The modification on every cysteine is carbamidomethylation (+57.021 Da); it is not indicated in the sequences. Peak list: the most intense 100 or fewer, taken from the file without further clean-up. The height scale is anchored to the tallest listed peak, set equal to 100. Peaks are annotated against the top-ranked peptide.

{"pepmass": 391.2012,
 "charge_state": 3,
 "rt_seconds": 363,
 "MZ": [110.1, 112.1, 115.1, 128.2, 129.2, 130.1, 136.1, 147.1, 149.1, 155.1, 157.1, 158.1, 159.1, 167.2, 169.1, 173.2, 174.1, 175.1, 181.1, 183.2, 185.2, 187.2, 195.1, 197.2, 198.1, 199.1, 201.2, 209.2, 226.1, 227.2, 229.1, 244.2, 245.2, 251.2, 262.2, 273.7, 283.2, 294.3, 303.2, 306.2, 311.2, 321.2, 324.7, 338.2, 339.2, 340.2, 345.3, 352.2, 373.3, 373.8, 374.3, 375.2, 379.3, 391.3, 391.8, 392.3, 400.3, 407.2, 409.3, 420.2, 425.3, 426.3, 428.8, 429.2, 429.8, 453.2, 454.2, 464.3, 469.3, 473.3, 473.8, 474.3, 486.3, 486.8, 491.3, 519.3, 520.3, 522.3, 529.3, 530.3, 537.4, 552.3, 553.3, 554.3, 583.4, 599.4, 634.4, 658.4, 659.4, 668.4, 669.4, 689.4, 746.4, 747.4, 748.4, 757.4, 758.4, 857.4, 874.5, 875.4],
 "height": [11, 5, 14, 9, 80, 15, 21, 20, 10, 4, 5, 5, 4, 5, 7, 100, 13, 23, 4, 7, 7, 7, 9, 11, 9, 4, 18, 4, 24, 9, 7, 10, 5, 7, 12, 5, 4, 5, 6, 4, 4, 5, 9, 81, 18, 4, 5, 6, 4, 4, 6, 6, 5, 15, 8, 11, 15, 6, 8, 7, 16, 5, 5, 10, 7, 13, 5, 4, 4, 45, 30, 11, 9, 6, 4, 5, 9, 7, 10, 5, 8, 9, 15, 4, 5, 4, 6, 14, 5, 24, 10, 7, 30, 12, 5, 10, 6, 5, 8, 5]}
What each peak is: [(110.1, "imm. H"), (136.1, "imm. Y"), (157.1, "y1-18"), (173.2, "a2"), (175.1, "y1"), (183.2, "b2-18"), (201.2, "b2"), (321.2, "y2-17"), (338.2, "y2"), (345.3, "y5^2"), (373.8, "y6^2"), (453.2, "y3"), (454.2, "y3+i"), (486.3, "y8^2"), (552.3, "y4"), (689.4, "y5"), (746.4, "y6"), (747.4, "y6+i"), (874.5, "y7"), (875.4, "y7+i")]
Proposed sequence: TVPQGHVDYR
Certainty: high
PTMs: none
Formula: C51H78N16O16
Calculated mass: 1170.5782 Da
Intensity explained: 33%
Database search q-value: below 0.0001
Protein match: Thymidylate synthase complementing protein ThyX (Nmar_0698, A9A4A5)
Organism: Nitrosopumilus maritimus
Stretches of unproven order: T1-V2

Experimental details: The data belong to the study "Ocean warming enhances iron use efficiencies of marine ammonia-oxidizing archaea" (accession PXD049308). The sample derives from Nitrosopumilus maritimus SCM1. Experimental condition: strain: SCM1; material: whole cells; medium: trace metal clean medium with 1 mM ammonia. The digestion used trypsin. Instrument for these spectra: Orbitrap Fusion. Fragment tolerance: 0.5 m/z.